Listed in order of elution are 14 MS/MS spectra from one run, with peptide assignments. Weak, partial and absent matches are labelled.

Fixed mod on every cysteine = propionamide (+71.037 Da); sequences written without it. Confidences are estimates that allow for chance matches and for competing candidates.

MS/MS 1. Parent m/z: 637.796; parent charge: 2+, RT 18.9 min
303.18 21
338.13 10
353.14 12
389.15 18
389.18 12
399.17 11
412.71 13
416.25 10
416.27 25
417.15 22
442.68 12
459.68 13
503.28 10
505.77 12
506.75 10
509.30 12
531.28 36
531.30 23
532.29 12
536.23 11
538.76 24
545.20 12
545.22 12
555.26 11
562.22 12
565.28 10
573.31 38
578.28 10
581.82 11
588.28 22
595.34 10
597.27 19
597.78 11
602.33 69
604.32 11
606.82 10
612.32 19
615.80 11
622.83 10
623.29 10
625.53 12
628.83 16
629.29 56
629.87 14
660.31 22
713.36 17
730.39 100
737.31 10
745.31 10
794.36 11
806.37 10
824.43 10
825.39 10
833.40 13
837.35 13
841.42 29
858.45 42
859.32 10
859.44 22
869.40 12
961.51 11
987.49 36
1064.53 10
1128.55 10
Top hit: [Formyl]-MQEQQADLQR, 90%
Monoisotopic mass: 1273.5721 Da | Matched intensity: 43% | From protein: Dynactin subunit 1 (DCTN1, Q14203) | Organism: Homo sapiens | Order not shown by the fragments: M1-Q2, Q9-R10
Assignments:
730.39,y6
602.33,y5
629.29,prec-NH3(2+)
858.45,y7
531.28,y4
987.49,y8
841.42,y7-NH3
416.27,y3
417.15,b3
303.18,y2
389.15,a3
713.36,y6-NH3
545.20,b4
859.32,b7

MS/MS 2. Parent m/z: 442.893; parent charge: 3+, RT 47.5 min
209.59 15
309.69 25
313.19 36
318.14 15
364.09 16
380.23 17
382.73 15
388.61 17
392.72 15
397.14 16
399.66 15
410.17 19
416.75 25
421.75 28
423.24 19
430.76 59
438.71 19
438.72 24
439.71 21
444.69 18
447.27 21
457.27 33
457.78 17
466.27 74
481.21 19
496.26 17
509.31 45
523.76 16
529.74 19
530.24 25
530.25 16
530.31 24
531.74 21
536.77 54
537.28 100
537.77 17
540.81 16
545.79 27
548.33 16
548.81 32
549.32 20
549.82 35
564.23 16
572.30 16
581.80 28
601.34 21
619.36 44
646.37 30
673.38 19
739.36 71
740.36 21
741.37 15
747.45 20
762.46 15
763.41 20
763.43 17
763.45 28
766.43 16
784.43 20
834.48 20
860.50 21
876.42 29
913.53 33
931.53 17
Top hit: DDPSKPVHLTAF, 45%
Assignments:
739.36,b7
536.77,b10-H2O(2+)
548.81,y10(2+)
876.42,b8
545.79,b10(2+)
784.43,y7
438.71,b8(2+)
572.30,b11-H2O(2+)
766.43,y7-H2O
397.14,b4-H2O
392.72,y7(2+)

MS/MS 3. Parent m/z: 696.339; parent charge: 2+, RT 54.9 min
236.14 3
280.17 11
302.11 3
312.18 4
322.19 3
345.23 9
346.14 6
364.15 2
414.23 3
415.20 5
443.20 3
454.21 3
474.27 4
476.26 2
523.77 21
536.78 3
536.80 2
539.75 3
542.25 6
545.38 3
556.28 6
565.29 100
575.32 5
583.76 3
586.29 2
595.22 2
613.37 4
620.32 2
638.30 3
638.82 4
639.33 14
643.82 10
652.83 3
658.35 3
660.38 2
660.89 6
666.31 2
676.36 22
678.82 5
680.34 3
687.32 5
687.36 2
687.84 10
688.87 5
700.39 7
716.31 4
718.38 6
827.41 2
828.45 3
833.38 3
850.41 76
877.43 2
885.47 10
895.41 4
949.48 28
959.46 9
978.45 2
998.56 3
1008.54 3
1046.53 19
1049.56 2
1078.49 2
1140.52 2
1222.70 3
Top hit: DFT[Dehydrated]PVCTTELGR, 85%
Monoisotopic mass: 1390.6551 Da | Matched intensity: 66% | From protein: Peroxiredoxin-6 (PRDX6, P30041) | Organism: Homo sapiens | Order not shown by the fragments: L10-R12
Assignments:
565.29,y10(2+)
850.41,y7
949.48,y8
676.36,y6
523.77,y9(2+)
1046.53,y9
280.17,internal-T[Dehydrated]PV
345.23,y3
346.14,b3
542.25,b5
556.28,y10-H2O(2+)
415.20,a4
687.32,prec-H2O(2+)
575.32,y5
474.27,y4
638.82,y11(2+)
716.31,b6
833.38,y7-NH3
658.35,y6-H2O
454.21,internal-T[Dehydrated]PVC
443.20,b4

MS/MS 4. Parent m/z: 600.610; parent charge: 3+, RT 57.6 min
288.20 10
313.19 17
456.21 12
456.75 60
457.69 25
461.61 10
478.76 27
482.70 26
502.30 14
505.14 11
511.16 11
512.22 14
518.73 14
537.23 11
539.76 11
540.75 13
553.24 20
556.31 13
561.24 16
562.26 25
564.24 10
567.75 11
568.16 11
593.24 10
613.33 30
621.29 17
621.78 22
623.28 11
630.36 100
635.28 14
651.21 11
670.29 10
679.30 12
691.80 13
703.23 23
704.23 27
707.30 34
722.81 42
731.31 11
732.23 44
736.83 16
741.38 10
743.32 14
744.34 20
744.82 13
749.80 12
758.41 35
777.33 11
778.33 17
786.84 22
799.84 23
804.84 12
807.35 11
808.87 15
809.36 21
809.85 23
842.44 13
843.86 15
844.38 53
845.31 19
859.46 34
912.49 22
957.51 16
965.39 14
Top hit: IAQSDYIPTQQDVLR with an iron(III) ion in place of three protons (+52.911 Da) (unlocalised), 90%
From protein: Guanine nucleotide-binding protein G(i) subunit alpha-2 (GNAI2, P04899) | Organism: Homo sapiens
Assignments:
630.36,y5
758.41,y6
859.46,y7
613.33,y5-NH3
478.76,y8(2+)
799.84,y13-NH3(2+)
313.19,b3
843.86,y14(2+)
502.30,y4
842.44,y7-NH3
691.80,y11-H2O(2+)
568.16,b5
741.38,y6-NH3
288.20,y2

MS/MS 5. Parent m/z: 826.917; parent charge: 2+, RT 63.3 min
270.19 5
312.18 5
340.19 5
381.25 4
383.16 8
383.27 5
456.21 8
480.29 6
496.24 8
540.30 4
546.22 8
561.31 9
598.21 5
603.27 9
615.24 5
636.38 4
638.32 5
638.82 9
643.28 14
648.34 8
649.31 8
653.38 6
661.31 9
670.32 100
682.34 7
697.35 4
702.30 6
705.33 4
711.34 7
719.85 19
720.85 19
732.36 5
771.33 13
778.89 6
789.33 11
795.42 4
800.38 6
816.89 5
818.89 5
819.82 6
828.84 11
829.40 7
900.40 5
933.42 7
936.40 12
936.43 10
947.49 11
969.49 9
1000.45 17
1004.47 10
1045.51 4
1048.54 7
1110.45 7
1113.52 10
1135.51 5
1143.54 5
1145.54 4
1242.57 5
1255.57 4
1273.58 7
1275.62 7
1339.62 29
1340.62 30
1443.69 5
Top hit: LTVPELTQQM[Oxidation]FDSK, 99%
Monoisotopic mass: 1651.8127 Da | Matched intensity: 48% | Cleavage: one end was not made by the enzyme | Order not shown by the fragments: L1-T2, T7-Q8, F11-K14
Assignments:
670.32,y11(2+)
1340.62,y11+i
1339.62,y11
719.85,y12(2+)
1000.45,y8
643.28,y5
771.33,y6
1113.52,y9
661.31,y11-H2O(2+)
496.24,y4
1275.62,y11-CH4SO
711.34,y12-NH3(2+)
653.38,b6
1242.57,y10
638.32,y11-CH4SO(2+)
340.19,internal-PEL
697.35,internal-PELTQQ
540.30,b5

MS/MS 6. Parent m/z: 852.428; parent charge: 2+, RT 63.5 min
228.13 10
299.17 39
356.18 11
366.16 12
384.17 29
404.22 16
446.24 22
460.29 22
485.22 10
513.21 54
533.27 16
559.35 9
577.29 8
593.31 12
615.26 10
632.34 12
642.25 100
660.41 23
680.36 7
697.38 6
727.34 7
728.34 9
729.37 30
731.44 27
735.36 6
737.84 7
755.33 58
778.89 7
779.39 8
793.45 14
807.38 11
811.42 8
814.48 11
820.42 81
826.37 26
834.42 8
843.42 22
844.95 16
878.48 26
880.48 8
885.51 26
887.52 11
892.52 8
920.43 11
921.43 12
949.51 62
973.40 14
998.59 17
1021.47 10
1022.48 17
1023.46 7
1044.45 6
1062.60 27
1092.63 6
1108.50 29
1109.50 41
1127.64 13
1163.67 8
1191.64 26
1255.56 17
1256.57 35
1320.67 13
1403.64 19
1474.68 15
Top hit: YTPEEIAM[Oxidation]ATVTALR with a sodium ion in place of a proton (+21.982 Da) (unlocalised), 90%
From protein: Fructose-bisphosphate aldolase C (ALDOC, P09972) | Organism: Homo sapiens
Assignments:
820.42,prec-CH4SO(2+)
949.51,y9
1062.60,y10
731.44,y7
878.48,y8
885.51,y9-CH4SO
1191.64,y11
660.41,y6
460.29,y4
843.42,prec-H2O(2+)
973.40,b8
1127.64,y11-CH4SO
814.48,y8-CH4SO
559.35,y5

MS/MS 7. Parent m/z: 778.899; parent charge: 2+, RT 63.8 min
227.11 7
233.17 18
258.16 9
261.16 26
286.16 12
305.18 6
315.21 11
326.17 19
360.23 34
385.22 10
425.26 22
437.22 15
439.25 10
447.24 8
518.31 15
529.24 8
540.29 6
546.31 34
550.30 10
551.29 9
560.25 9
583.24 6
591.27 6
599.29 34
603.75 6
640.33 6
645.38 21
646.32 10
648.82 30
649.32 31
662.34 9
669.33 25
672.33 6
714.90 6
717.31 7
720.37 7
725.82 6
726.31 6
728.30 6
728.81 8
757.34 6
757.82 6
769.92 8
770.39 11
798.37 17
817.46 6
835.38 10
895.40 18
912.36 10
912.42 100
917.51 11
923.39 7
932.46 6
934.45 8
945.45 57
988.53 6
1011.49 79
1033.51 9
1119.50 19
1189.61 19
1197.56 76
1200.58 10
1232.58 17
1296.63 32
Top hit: FLVWVNEEDHLR, 99%
Monoisotopic mass: 1555.7783 Da | Matched intensity: 60% | Cleavage: one end was not made by the enzyme | Order not shown by the fragments: F1-L2, H10-R12
Assignments:
912.42,y7
1011.49,y8
1197.56,y9
360.23,b3
599.29,y9(2+)
546.31,b4
1296.63,y10
649.32,y10(2+)+i
648.82,y10(2+)
261.16,b2
669.33,y5
425.26,y3
645.38,b5
233.17,a2
798.37,y6
518.31,a4
286.16,internal-VW
770.39,prec-NH3(2+)
385.22,internal-VWV
258.16,internal-VW-CO
529.24,internal-WVNE
540.29,y4

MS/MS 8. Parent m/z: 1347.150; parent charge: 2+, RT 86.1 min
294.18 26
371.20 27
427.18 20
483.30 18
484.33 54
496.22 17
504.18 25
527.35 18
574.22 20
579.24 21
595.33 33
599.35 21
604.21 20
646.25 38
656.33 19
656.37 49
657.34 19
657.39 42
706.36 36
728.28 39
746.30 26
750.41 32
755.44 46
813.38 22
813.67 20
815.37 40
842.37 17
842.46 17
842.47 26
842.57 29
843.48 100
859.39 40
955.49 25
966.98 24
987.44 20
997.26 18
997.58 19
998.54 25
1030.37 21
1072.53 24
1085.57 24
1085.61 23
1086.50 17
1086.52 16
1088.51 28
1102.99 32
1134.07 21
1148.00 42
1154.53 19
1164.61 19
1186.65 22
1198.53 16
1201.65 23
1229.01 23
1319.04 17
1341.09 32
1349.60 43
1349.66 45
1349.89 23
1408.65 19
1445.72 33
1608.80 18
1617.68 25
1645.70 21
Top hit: [Formyl]-LEGDMATIQVYEETSGVSVGDPVLR, 85%
Monoisotopic mass: 2692.2902 Da | Matched intensity: 23% | From protein: V-type proton ATPase catalytic subunit A (ATP6V1A, P38606) | Organism: Homo sapiens | Order not shown by the fragments: L1-M5, A6-T7, Y11-E13, S15-V17, P22-R25
Assignments:
484.33,y4
656.37,y6
755.44,y7
859.39,b8
728.28,b7-H2O
746.30,b7
842.47,y8
1085.61,y11
1186.65,y12
599.35,y5
574.22,b5
987.44,b9
1086.50,b10

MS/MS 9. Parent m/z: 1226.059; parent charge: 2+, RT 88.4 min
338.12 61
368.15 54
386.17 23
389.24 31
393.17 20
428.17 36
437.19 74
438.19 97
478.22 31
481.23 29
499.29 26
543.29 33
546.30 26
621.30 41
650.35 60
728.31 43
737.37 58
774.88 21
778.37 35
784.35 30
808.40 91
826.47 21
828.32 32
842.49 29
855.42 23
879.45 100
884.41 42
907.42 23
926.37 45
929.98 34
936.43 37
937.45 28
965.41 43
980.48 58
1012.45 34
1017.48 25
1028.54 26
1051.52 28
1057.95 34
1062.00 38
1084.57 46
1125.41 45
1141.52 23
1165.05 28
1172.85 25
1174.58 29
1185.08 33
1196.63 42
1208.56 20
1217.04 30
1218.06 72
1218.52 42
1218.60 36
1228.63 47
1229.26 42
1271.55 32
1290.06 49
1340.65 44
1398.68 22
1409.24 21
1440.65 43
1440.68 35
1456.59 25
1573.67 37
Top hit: CYVALDFEQEMATAASSSSLEK, 90%
Monoisotopic mass: 2450.0981 Da | Matched intensity: 22% | Cleavage: one end was not made by the enzyme | Order not shown by the fragments: C1-V3, A4-L5, D6-E8, Q9-M11, L20-K22
Assignments:
879.45,y9
808.40,y8
437.19,b3
737.37,y7
980.48,y10
621.30,b5
1012.45,b8
389.24,y3
1217.04,prec-H2O(2+)
1051.52,y11

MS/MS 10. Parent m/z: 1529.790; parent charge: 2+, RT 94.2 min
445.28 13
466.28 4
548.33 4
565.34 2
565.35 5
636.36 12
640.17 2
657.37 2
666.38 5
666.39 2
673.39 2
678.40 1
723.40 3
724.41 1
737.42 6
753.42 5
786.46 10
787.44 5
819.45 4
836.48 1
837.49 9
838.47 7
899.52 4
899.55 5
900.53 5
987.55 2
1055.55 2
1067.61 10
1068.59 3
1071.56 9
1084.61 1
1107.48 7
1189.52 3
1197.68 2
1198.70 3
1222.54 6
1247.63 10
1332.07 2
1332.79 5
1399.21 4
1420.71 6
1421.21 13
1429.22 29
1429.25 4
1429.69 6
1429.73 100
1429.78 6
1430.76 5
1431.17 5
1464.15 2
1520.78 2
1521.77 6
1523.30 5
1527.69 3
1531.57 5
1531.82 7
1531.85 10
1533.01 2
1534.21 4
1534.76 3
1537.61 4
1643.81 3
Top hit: TVPPAVTGITFLSGGQSEEEASINLN[Deamidated]AINK, 80%
Assignments:
1429.73,y28(2+)
445.28,y4
1421.21,y28-NH3(2+)
1247.63,y24(2+)
1420.71,y28-H2O(2+)
787.44,y7
900.53,y8
666.38,b7
1643.81,y15-NH3
723.40,b8
565.34,b6
673.39,y6
987.55,y9
1197.68,b12
1520.78,prec-H2O(2+)
836.48,b9
1084.61,b11

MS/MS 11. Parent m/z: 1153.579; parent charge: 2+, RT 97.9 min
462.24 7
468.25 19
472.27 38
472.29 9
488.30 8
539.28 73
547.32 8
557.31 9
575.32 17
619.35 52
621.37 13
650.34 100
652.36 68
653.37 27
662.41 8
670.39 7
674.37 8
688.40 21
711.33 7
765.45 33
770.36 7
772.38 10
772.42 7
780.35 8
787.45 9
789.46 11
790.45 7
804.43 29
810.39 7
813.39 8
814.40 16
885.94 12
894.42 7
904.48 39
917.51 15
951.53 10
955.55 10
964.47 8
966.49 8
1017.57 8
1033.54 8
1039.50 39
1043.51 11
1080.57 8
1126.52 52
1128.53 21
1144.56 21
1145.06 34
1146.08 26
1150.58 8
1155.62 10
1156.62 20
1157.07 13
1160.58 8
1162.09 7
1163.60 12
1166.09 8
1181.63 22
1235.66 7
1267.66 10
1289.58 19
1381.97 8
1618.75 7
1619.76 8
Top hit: INSLFLTDLYSPEYPGPSHR, 90%
Monoisotopic mass: 2305.1379 Da | Matched intensity: 38% | From protein: Septin-7 (SEPTIN7, Q16181) | Organism: Homo sapiens | Cleavage: one end was not made by the enzyme | Order not shown by the fragments: I1-F5, P12-E13, P15-R20
Assignments:
650.34,y6
1126.52,y10
904.48,b8
1039.50,y9
1145.06,prec-NH3(2+)
1144.56,prec-H2O(2+)
688.40,b6
1289.58,y11
575.32,b5
1163.60,b10-NH3
789.46,b7
1267.66,b11
557.31,b5-H2O
1619.76,y14+i
1017.57,b9
547.32,a5
813.39,y7
670.39,b6-H2O
1618.75,y14
772.42,b7-NH3

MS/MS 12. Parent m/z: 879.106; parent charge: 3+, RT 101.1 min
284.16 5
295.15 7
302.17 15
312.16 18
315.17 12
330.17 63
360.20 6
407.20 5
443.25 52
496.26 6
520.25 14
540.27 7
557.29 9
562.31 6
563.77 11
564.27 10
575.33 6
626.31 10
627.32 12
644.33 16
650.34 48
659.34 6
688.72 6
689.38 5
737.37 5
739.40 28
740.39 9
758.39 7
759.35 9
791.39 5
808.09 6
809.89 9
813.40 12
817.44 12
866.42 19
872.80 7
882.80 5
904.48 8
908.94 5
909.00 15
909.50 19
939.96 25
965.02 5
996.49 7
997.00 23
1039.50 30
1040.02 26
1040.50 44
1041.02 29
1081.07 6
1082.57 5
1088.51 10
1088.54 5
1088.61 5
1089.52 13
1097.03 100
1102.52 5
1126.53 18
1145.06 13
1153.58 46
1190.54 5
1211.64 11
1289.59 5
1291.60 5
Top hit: [Formyl]-STLINSLFLTDLYSPEYPGPSHR, 75%; else S[Formyl]TLINSLFLTDLYSPEYPGPSHR, 10%
From protein: Septin-7 (SEPTIN7, Q16181) | Organism: Homo sapiens
Assignments for the first candidate:
1097.03,y19(2+)
330.17,b3
443.25,b4
650.34,y6
1153.58,y20(2+)
1039.50,y9
739.40,b7-H2O
1040.02,y18(2+)
939.96,y16(2+)
866.42,y15(2+)
312.16,b3-H2O
1126.53,y10
644.33,b6
302.17,a3
520.25,y9(2+)
1145.06,y20-NH3(2+)
813.40,y7
563.77,y10(2+)
1088.51,y19-NH3(2+)
626.31,b6-H2O
740.39,b7-NH3
557.29,b5
809.89,y14(2+)
759.35,y13(2+)
904.48,b8
540.27,b5-NH3
996.49,y17(2+)
295.15,y2-NH3
496.26,y4
1289.59,y11
407.20,y7(2+)

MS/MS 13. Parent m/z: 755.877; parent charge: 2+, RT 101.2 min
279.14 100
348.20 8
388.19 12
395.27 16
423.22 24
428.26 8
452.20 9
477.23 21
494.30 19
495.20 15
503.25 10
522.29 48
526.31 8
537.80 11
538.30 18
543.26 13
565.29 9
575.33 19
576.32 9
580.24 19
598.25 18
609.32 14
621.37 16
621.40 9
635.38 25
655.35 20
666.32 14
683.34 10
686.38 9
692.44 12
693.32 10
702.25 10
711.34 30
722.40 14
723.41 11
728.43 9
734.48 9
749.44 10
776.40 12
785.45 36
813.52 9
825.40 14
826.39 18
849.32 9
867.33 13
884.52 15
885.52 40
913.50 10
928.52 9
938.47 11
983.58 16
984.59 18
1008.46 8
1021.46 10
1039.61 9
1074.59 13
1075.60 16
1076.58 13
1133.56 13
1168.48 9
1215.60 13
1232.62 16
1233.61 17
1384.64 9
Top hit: SFFSELPDPLVPY, 75%
Assignments:
279.14,y2
522.29,internal-PDPLV
711.34,b6
423.22,internal-LPDP
580.24,b5-H2O
598.25,b5
1233.61,b11+i
1232.62,b11
1133.56,b10
693.32,b6-H2O
913.50,y8
683.34,a6

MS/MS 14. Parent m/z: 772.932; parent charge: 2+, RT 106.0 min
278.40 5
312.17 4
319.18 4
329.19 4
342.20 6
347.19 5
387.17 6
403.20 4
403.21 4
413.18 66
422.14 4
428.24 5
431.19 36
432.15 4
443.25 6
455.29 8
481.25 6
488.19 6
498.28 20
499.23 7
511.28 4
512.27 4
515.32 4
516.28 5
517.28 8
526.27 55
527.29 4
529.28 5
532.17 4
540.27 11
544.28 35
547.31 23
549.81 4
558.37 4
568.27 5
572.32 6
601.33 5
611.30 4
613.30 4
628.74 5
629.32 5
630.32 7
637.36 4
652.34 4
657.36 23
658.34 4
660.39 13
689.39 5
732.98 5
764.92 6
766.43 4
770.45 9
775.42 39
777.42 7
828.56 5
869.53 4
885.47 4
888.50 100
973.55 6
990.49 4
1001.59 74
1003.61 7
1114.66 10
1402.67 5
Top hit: [Glu->pyro-Glu]-EFATLIIDILSEAK, 75%
Assignments:
888.50,y8
1001.59,y9
413.18,b4-H2O
526.27,b5-H2O
775.42,y7
431.19,b4
544.28,b5
547.31,y5
657.36,b6
660.39,y6
1114.66,y10
770.45,b7
455.29,internal-LIID
342.20,internal-IID
443.25,internal-ILSE
347.19,y3
516.28,a5
885.47,b8
403.20,a4

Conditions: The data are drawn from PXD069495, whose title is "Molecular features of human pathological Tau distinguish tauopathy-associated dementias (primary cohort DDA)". This sample is of Homo sapiens origin. Peptides were generated by digestion with trypsin. Note that the instrument was timsTOF Pro.